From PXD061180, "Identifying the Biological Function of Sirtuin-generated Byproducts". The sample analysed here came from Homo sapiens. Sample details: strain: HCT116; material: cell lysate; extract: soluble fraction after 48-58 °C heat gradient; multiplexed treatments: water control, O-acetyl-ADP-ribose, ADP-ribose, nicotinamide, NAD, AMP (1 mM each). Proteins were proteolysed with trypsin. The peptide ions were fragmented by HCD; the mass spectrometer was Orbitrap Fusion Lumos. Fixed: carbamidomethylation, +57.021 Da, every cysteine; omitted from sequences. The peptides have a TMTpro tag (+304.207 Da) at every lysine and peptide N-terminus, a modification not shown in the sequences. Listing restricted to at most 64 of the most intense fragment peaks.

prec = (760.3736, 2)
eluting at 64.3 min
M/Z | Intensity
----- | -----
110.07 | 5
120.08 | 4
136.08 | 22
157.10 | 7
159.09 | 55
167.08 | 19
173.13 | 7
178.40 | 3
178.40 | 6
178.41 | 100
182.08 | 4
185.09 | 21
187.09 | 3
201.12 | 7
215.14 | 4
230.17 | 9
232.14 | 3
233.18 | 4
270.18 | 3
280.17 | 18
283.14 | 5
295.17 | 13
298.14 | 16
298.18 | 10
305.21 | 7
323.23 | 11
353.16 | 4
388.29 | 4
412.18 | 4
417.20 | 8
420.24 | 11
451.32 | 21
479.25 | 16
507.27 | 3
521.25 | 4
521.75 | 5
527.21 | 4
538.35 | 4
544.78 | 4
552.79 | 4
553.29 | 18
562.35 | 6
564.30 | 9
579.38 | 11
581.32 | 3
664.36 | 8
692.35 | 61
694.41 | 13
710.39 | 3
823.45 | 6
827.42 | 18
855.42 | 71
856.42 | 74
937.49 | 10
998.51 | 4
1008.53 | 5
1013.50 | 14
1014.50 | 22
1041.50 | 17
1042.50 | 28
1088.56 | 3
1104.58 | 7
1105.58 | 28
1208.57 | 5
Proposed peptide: DSGQYWPSIY (confidence 99%)
Modifications: only the fixed ones
Theoretical neutral mass: 1518.7315 Da
Cleavages seen: 8 of 9
Termini: one end was not made by the enzyme
Residues whose order the peaks leave open: P7-S8
What each peak is:
| m/z | ion |
|---|---|
| 136.08 | Imm-Y |
| 159.09 | Imm-W |
| 182.08 | y1 |
| 280.17 | internal-PSI-H2O |
| 295.17 | y2 |
| 298.18 | internal-PSI |
| 305.21 | intact tag |
| 420.24 | b1 |
| 479.25 | y4 |
| 507.27 | b2 |
| 564.30 | b3 |
| 664.36 | a4 |
| 692.35 | b4 |
| 827.42 | a5 |
| 855.42 | b5 |
| 856.42 | b5 iso1 |
| 1013.50 | a6 |
| 1041.50 | b6 |